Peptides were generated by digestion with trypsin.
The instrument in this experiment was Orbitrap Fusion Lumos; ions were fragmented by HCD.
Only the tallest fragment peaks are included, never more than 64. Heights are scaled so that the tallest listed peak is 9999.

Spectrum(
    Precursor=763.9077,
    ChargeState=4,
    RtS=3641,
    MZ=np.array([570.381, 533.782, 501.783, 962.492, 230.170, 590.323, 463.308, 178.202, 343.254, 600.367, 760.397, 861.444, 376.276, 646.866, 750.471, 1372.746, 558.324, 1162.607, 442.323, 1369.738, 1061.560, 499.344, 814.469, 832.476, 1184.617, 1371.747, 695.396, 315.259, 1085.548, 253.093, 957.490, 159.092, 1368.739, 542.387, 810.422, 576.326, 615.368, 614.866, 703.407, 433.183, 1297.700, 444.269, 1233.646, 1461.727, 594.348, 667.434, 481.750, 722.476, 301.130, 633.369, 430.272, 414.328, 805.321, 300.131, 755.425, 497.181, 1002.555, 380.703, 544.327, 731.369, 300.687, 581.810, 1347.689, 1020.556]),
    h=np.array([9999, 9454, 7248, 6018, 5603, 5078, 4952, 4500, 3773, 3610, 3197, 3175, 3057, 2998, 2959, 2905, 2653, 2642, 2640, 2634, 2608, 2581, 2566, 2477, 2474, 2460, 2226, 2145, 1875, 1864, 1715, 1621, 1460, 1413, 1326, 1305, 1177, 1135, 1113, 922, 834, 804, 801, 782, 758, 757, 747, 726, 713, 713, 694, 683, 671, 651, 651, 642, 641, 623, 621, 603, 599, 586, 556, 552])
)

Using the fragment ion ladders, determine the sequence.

Converting the precursor at m/z 763.9077 (4+) to neutral mass gives 3051.602 Da.

y ions: C-terminus first, starting mass water plus a proton (19.018):
y1 376.276: +357.258 = K(+229.16)
y2 463.308: +87.032 = S
y3 600.367: +137.059 = H
y4 760.397: +160.030 = C(+57.02)
y5 861.444: +101.047 = T
y6 962.492: +101.048 = T
y7 1061.560: +99.068 = V
y8 1162.607: +101.047 = T
y9 1233.646: +71.039 = A
y10 1347.689: +114.043 = N
y11 1461.727: +114.038 = N
From the last y ion to the intact peptide (MH+): 1590.88 = an unresolved gap

b series, reading in from the N-terminus, initial value a proton (1.007):
b1 343.254: +342.247 = L/I with the terminal +229.16
b2 442.323: +99.069 = V
b3 499.344: +57.021 = G
b4 570.381: +71.037 = A
b5 667.434: +97.053 = P
b6 814.469: +147.035 = M(+15.99)

Given the precursor mass, the b ion at 814.469 and the y ion at 1461.727 break bonds that are 777.42 apart: an unresolved gap

Reading, N- to C-terminus: [TMT6plex]-LVGAPM[Oxidation][777.42]NNATVTTC[Carbamidomethyl]HSK[TMT6plex] (unresolved stretches are given as masses). Mass does not tell L from I, so L stands for either.

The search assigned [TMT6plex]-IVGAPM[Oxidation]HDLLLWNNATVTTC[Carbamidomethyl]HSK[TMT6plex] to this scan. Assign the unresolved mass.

The gap of 777.42 is HDLLLW, calculated 777.417.
Its calculated mass is 3051.604 Da, and the precursor gives 3051.602.

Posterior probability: 0.99
Identified fragments: imm W at 159.092 | whole tag at 230.170 | int. HD at 253.093 | int. NNA at 300.131 | y3 2+ at 300.687 | int. WN at 301.130 | a1 at 315.259 | b1 at 343.254 | y1 at 376.276 | y4 2+ at 380.703 | a2 at 414.328 | b2 at 442.323 | y2 at 463.308 | y6 2+ at 481.750 | int. PM[Oxidation]HD at 497.181 | b3 at 499.344 | b8 2+ at 533.782 | a4 at 542.387 | b4 at 570.381 | y8 2+ at 581.810 | b9 2+ at 590.323 | y3 at 600.367 | b10 2+ at 646.866 | b5 at 667.434 | b11 2+ at 703.407 | y11 2+ at 731.369 | b6-CH4SO at 750.471 | y4 at 760.397 | b6 at 814.469 | y5 at 861.444 | y6 at 962.492 | b8-CH4SO at 1002.555 | y7 at 1061.560 | y8 at 1162.607 | y9 at 1233.646 | y10 at 1347.689 | y11 at 1461.727
Looks chimeric with: [TMT6plex]-LVQFDTSMK[TMT6plex] (2+), giving y3 at 594.348 | y4 at 695.396 | y5 at 810.422 | b5 at 832.476 | y6 at 957.490 | b7 at 1020.556 | y7 at 1085.548 | y8 at 1184.617